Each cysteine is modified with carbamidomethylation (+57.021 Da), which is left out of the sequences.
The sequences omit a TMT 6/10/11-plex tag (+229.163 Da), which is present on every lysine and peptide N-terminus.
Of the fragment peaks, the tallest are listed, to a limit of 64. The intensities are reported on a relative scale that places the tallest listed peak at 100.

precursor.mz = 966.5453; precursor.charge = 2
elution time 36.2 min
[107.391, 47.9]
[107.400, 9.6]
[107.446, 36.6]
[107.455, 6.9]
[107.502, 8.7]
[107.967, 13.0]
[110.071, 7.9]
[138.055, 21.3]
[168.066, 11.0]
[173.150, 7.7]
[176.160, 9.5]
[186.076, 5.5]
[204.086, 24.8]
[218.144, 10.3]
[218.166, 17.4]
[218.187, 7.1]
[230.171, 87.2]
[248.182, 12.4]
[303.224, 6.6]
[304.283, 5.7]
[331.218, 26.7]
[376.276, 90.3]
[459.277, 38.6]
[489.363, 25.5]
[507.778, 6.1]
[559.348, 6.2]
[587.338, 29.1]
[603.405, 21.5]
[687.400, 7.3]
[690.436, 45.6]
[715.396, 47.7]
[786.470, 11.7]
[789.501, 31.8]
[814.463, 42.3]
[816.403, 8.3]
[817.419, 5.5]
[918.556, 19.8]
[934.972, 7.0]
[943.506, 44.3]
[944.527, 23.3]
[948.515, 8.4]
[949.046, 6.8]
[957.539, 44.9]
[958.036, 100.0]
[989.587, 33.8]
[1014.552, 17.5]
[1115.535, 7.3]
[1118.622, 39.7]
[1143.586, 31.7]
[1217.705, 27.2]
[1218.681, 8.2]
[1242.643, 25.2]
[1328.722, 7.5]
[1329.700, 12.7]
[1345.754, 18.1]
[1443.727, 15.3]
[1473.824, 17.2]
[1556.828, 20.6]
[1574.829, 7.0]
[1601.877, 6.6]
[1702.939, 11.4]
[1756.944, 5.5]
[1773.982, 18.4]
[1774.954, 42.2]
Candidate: TQQQVEAEVSNIK
Confidence in the match: 0.99
Mods: only the fixed ones | Formula: C77[13C]8H144N20[15N]2O28 | Intensity explained: 70% | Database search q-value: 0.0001 | Protein: COP9 (Constitutive photomorphogenic) homolog, subunit 7b (Arabidopsis thaliana) (Predicted), isoform CRA_b (Cops7b, A6JWJ3) | Location: 263-275 | Organism: Rattus norvegicus | Observed mass: 1931.076 Da
Peak labels: tag ion = 230.171 | a1 = 303.224 | b1 = 331.218 | y1 = 376.276 | b2 = 459.277 | y2 = 489.363 | a3 = 559.348 | b3 = 587.338 | y3 = 603.405 | a4 = 687.400 | y4 = 690.436 | b4 = 715.396 | a5 = 786.470 | y5 = 789.501 | b5 = 814.463 | y6 = 918.556 | b6 = 943.506 | precursor-H2O++ = 957.539 | precursor-NH3++ = 958.036 | y7 = 989.587 | b7 = 1014.552 | y8 = 1118.622 | b8 = 1143.586 | y9 = 1217.705 | b9 = 1242.643 | y10-NH3 = 1328.722 | b10 = 1329.700 | y10 = 1345.754 | b11 = 1443.727 | y11 = 1473.824 | b12 = 1556.828 | y12 = 1601.877

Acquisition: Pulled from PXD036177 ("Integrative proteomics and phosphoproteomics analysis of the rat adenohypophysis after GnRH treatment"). Origin (species): Rattus norvegicus. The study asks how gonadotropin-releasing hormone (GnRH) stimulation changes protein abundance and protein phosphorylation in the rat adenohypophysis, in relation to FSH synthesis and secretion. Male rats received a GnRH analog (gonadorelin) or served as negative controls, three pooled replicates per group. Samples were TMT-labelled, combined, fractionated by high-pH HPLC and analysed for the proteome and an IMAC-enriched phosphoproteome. Conditions of this sample: material: adenohypophysis; multiplexed conditions: negative control and GnRH (gonadorelin) treated. Digestion enzyme: trypsin. MS instrument: Q Exactive HF | fragmentation: HCD.